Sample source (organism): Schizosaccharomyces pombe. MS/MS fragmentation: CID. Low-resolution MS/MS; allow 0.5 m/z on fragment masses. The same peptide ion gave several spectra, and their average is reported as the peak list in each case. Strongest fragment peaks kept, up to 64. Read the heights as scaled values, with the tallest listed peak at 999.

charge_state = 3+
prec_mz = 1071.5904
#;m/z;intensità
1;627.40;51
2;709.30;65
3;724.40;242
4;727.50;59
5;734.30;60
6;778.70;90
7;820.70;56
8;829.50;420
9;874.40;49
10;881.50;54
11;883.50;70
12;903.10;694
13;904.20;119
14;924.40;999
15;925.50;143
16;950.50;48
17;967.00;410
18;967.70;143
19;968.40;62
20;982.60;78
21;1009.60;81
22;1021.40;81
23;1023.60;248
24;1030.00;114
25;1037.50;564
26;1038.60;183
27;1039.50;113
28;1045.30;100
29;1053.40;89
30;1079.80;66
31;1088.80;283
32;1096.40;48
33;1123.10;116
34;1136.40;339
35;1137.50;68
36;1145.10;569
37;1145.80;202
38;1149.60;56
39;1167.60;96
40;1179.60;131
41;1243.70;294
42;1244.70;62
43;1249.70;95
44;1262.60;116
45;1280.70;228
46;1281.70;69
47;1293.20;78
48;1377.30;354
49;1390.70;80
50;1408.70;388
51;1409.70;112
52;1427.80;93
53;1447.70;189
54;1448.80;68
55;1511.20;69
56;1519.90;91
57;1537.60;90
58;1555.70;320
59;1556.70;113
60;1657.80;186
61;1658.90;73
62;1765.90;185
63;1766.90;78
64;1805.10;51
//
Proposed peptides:
1. TVSATPAVQLAQIQFPLPTLVIPAESTTYR (confidence 0.99)
Calculated mass: 3211.7493 Da
Explained intensity: 88%
Backbone bonds with an ion: 17 of 29
Protein match: Probable ATP-citrate synthase subunit 2 (SPAC22A12.16, O13907)
Location: 32-61
Taxon: Schizosaccharomyces pombe
Order not fixed by the main ion series: T1-A4, P6-A7, A11-Q12, P16-L17, P18-T19, P23-E25, S26-Y29
Ions assigned:
| m/z | ion |
|---|---|
| 627.40 | y5 |
| 709.30 | b8-H2O |
| 724.40 | y13++ |
| 727.50 | b8 |
| 778.70 | b15++ |
| 829.50 | y15++ |
| 874.40 | b17-H2O++ |
| 883.50 | b17++ |
| 903.10 | y16++ |
| 924.40 | y8 |
| 925.50 | y8 13C |
| 950.50 | b10-H2O |
| 967.00 | y17++ |
| 968.40 | b10 |
| 982.60 | b19++ |
| 1021.40 | b11-H2O |
| 1023.60 | y18++ |
| 1030.00 | b20-H2O++ |
| 1037.50 | y9 |
| 1038.60 | y9 13C |
| 1088.80 | b21++ |
| 1123.10 | y20++ |
| 1136.40 | y10 |
| 1137.50 | y10 13C |
| 1145.10 | b22++ |
| 1149.60 | b12-H2O |
| 1167.60 | b12 |
| 1179.60 | y21++ |
| 1243.70 | y22++ |
| 1249.70 | y11 |
| 1262.60 | b13-H2O |
| 1280.70 | b13 |
| 1281.70 | b13 13C |
| 1293.20 | y23++ |
| 1377.30 | y25++ |
| 1390.70 | b14-H2O |
| 1408.70 | b14 |
| 1409.70 | b14 13C |
| 1427.80 | y26++ |
| 1447.70 | y13 |
| 1448.80 | y13 13C |
| 1519.90 | b29++ |
| 1555.70 | b15 |
| 1556.70 | b15 13C |
| 1657.80 | y15 |
| 1658.90 | y15 13C |
| 1765.90 | b17 |
| 1766.90 | b17 13C |
| 1805.10 | y16 |